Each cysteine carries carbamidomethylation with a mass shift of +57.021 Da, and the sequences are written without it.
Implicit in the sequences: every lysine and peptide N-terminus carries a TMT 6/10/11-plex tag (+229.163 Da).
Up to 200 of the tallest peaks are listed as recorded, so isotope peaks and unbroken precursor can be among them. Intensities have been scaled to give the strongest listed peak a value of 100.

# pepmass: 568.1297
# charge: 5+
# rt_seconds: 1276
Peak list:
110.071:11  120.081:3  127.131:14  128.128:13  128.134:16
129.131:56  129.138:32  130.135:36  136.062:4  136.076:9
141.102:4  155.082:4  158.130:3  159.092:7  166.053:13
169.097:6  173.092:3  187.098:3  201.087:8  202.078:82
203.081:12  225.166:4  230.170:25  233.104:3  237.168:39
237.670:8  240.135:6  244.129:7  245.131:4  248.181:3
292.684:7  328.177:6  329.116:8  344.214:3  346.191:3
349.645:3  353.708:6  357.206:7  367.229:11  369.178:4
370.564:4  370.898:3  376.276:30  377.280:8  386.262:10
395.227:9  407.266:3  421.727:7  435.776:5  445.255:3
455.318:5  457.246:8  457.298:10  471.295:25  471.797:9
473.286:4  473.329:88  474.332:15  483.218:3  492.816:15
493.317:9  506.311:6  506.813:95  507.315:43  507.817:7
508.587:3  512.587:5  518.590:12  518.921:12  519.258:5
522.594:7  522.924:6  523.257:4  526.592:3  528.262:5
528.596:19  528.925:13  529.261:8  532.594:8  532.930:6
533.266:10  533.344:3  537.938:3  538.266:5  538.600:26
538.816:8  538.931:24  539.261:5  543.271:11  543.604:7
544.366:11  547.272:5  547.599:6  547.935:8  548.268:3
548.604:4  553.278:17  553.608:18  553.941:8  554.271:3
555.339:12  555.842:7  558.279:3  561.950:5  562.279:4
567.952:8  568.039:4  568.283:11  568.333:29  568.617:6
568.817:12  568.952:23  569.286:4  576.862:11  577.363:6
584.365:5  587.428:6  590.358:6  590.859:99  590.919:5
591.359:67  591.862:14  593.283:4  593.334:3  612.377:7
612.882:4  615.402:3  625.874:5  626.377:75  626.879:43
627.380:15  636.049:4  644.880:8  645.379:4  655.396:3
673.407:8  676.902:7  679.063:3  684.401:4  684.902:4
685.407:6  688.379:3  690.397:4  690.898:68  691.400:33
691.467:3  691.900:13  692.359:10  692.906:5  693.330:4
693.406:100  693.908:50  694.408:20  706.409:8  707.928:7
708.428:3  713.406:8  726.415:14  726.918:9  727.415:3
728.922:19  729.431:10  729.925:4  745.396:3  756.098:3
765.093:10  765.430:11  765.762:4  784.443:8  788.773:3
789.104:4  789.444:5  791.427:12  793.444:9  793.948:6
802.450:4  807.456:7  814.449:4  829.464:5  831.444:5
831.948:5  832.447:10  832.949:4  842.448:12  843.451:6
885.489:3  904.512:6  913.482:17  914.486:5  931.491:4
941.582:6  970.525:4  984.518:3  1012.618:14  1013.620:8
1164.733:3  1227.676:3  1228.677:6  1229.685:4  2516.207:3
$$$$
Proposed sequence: KPEGAAPAAEAPKQ[Deamidated]EEAPK
P(correct): 99%
Chemical formula: C115[13C]16H214N26[15N]4O38
Calculated mass: 2835.6153 Da
Error: -1.1 ppm
Matched intensity: 62%
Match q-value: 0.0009
Neutral mass: 2835.612 Da
Residues whose order the peaks leave open: P2-E3
Identified fragments: 127.131 tag reporter, 128.128 tag reporter, 128.134 tag reporter, 129.131 tag reporter, 129.138 tag reporter, 130.135 tag reporter, 141.102 int. AP-CO, 169.097 int. AP, 173.092 int. AE-CO, 201.087 int. AE, 230.170 intact tag, 237.168 y2 2+, 237.670 y2 2+ iso1, 240.135 int. AAP, 369.178 int. PAAE, 376.276 y1, 377.280 y1 iso1, 407.266 b3 2+, 435.776 b4 2+, 455.318 y2-H2O, 457.246 y6-H2O 2+, 471.295 b5 2+, 471.797 b5 2+ iso1, 473.329 y2, 474.332 y2 iso1, 506.813 b6 2+, 507.315 b6 2+ iso1, 507.817 b6 2+ iso2, 544.366 y3, 555.339 b7 2+, 555.842 b7 2+ iso1, 584.365 int. PKQ[Deamidated], 587.428 b1, 590.859 b8 2+, 591.359 b8 2+ iso1, 591.862 b8 2+ iso2, 626.377 b9 2+, 626.879 b9 2+ iso1, 627.380 b9 2+ iso2, 636.049 b13 3+, 644.880 y7 2+, 645.379 y7 2+ iso1, 655.396 y4-H2O, 673.407 y4, 679.063 b14 3+, 684.401 y8-H2O 2+, 684.902 y8-H2O 2+ iso1, 685.407 y8-H2O 2+ iso2, 690.898 b10 2+, 691.400 b10 2+ iso1, 691.900 b10 2+ iso2, 693.406 y8 2+, 693.908 y8 2+ iso1, 694.408 y8 2+ iso2, 713.406 int. PKQ[Deamidated]E, 726.415 b11 2+, 726.918 b11 2+ iso1, 727.415 b11 2+ iso2, 728.922 y9 2+, 745.396 int. KQ[Deamidated]EE, 765.093 b16 3+, 765.430 b16 3+ iso1, 765.762 b16 3+ iso2, 784.443 y5-H2O, 788.773 b17 3+, 789.104 b17 3+ iso1, 789.444 b17 3+ iso2, 793.444 y10 2+, 793.948 y10 2+ iso1, 802.450 y5, 842.448 int. PKQ[Deamidated]EE, 843.451 int. PKQ[Deamidated]EE iso1, 913.482 y6-H2O, 914.486 y6-H2O iso1, 931.491 y6, 941.582 b5, 1012.618 b6, 1013.620 b6 iso1

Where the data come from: Sampled organism(s): Chryseobacterium sp. P567. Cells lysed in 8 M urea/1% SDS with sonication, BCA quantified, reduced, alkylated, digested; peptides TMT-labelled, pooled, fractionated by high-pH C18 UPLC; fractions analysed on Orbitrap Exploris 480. Sample conditions: strain: WX1; material: cells; time: 24 h; medium: doxycycline degradation medium. Proteolysis was carried out with trypsin. Setup: Orbitrap Exploris 480, HCD.